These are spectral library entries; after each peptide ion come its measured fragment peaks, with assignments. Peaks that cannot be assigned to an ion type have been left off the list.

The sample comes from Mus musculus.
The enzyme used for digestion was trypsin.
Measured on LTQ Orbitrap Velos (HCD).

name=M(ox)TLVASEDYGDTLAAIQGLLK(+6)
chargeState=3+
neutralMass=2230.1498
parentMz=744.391
# MZ,INTENSITY,assignment
102.055,9,imm(E)
135.122,8,y1-H2O
136.076,100,imm(Y)
153.133,10,y1
221.093,8,a2
249.091,55,b2
266.217,10,y2
299.171,8,int IQG
336.120,9,int DYG
344.165,11,b3-H2O
362.172,42,b3
433.247,8,a4
436.323,26,y4
461.243,28,b4
547.353,9,y5-NH3
564.378,24,y5
677.469,34,y6
748.498,42,y7
819.540,80,y8
863.375,25,b8
932.622,27,y9
$$$$
Match probability: 99%

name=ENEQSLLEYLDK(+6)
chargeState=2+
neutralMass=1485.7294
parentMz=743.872
# MZ,INTENSITY,assignment
101.071,14,imm(Q)
102.056,56,a1
135.123,35,y1-H2O
136.076,9,imm(Y)
136.106,33,y1-NH3
153.133,46,y1
201.123,16,int SL
216.098,17,a2
226.082,77,b2-H2O
229.120,11,int LD
240.097,17,int EQ-H2O
243.134,18,int LE
244.093,41,b2
258.108,15,int EQ
268.160,84,y2
293.114,13,int EY
355.125,65,b3-H2O
381.244,47,y3
406.195,18,int LEY
544.308,100,y4
570.212,11,b5-H2O
655.339,15,y5-H2O
673.351,86,y5
786.434,86,y6
899.514,37,y7
986.550,86,y8
1114.604,13,y9
$$$$
Match probability: 99%

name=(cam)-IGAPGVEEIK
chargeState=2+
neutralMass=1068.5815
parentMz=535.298
# MZ,INTENSITY,assignment
129.103,10,y1-H2O
143.118,100,a1
147.113,6,y1
171.113,14,b1
200.140,8,a2
226.119,2,int GAP
228.135,55,b2
254.150,11,int PGV
260.198,5,y2
299.170,8,b3
383.194,9,int PGVE
386.219,10,y7++
512.237,15,int PGVEE
518.282,6,y4
617.350,4,y5
625.316,5,int PGVEEI
674.375,7,y6
771.425,36,y7
842.463,6,y8
899.481,15,y9
$$$$
Match probability: 85%

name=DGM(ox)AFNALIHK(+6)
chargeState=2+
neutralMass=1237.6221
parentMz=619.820
# MZ,INTENSITY,assignment
110.072,77,imm(H)
120.081,15,imm(F)
135.123,11,y1-H2O
136.106,13,y1-NH3
153.133,13,y1
256.094,16,b3-CH4SO
272.182,61,y2-H2O
290.192,100,y2
302.081,18,b3-H2O
320.091,80,b3
403.277,12,y3
587.401,14,y5
587.822,15,parent-CH4SO++
701.441,44,y6
848.496,44,y7
919.542,37,y8
$$$$
Match probability: 99%

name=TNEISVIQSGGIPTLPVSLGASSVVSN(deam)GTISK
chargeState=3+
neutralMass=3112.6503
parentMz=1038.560
# MZ,INTENSITY,assignment
129.103,20,y1-H2O
216.099,23,b2
234.145,68,y2
242.151,20,int IQ
266.149,62,int PVS-H2O
284.160,52,int PVS
345.140,67,b3
458.223,27,b4
505.299,53,y5
620.325,97,y6
644.325,25,b6
707.360,100,y7
757.409,19,b7
802.432,22,y17++
806.418,92,y8
905.489,30,y9
992.516,23,y10
1079.553,49,y11
1086.553,22,b11
1207.616,44,y13
$$$$
Match probability: 99%

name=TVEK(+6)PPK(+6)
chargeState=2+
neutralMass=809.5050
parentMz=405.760
# MZ,INTENSITY,assignment
135.123,12,y1-H2O
136.107,4,y1-NH3
153.133,6,y1
173.129,100,a2
195.113,3,int PP
201.124,16,b2
232.176,6,y2-H2O
246.155,7,int EK(+6)-H2O
250.186,17,y2
264.165,1,int EK(+6)
329.229,11,y3-H2O
343.210,1,int EK(+6)P-H2O
347.239,90,y3
355.236,4,y6++
361.219,4,int EK(+6)P
481.354,9,y4
592.385,8,y5-H2O
610.396,23,y5
709.461,2,y6
$$$$
Match probability: 99%